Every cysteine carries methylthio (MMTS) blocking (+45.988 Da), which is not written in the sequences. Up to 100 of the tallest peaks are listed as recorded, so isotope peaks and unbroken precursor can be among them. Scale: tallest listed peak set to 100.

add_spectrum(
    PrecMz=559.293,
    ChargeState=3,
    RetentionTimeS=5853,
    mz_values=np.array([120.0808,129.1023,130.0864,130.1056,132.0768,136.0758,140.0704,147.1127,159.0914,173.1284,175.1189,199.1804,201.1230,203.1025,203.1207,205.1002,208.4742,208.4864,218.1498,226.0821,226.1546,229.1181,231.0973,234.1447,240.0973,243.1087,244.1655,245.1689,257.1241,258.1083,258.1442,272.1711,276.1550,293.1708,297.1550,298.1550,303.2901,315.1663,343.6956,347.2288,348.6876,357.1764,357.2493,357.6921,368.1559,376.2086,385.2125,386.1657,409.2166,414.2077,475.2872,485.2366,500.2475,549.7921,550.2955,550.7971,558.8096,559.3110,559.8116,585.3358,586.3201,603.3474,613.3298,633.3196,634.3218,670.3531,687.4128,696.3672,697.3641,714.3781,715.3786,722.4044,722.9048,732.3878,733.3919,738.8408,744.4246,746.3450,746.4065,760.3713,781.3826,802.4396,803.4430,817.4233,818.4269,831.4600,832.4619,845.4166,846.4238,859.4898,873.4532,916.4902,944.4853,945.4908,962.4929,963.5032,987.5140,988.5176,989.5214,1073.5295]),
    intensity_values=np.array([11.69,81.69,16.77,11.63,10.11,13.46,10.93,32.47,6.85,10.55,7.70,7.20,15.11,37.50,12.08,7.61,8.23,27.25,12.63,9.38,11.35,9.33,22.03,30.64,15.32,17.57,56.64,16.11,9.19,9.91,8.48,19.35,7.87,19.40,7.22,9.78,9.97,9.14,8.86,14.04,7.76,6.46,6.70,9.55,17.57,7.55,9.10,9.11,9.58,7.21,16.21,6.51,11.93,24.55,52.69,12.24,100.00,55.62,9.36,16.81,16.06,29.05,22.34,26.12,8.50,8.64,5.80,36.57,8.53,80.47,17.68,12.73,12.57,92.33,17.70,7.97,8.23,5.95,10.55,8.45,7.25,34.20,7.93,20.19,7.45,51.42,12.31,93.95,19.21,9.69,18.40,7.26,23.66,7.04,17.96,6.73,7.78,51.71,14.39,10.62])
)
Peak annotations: b7 = 845.4166, y6 = 732.3878, y1-H2O = 129.1023, b6 = 714.3781, y7 = 831.4600, b6-H2O = 696.3672, y1 = 147.1127, y2 = 234.1447, y5 = 603.3474, b8 = 944.4853, b5 = 613.3298, a7 = 817.4233, y5-H2O²⁺ = 293.1708, b7 M+1 = 846.4238, y8 = 962.4929, y6 M+1 = 733.3919, b6 M+1 = 715.3786, internal EQQ-H2O = 368.1559, y5-H2O = 585.3358, y1-NH3 = 130.0864, y4 = 475.2872, y5-NH3 = 586.3201, internal EQ-H2O = 240.0973, internal IS = 201.1230, y3 = 347.2288, y7 M+1 = 832.4619, b4 = 500.2475, y1-H2O M+1 = 130.1056, b9 = 1073.5295, internal IS-CO = 173.1284, internal EQ = 258.1083, b6²⁺ = 357.6921, internal VE = 229.1181, internal QQ = 257.1241, internal EQQ = 386.1657, b6-H2O M+1 = 697.3641, b6-H2O²⁺ = 348.6876, a7 M+1 = 818.4269, a8 = 916.4902, b7-H2O²⁺ = 414.2077, b8 M+1 = 945.4908, y8 M+1 = 963.5032, internal VEQQ = 485.2366, internal VEQ = 357.1764
Best candidate: VDREITMVEQQISK
Estimated probability: 0.99
Could also be: none close
Modifications: none
Chemical formula: C70H122N20O25S
Share of listed intensity explained: 51%
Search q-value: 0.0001
From protein: Nuclear receptor corepressor 2 (Ncor2, Q9WU42)
Residues: 179-192
Species: Mus musculus
Measured neutral mass: 1674.857 Da

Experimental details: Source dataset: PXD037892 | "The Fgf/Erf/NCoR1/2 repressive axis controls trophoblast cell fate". The sample was prepared from Mus musculus. Conditions of this sample: strain: TSGFP trophoblast stem cell line; material: trophoblast stem cells; genotype: Tbl1x-3xFlag overexpression; treatment: PD0325901; dose: 3 µM; extract: anti-FLAG co-immunoprecipitation of nuclear extract, on-bead digest; method: Q Exactive HF. Cleavage enzyme: trypsin. MS/MS fragmentation: HCD.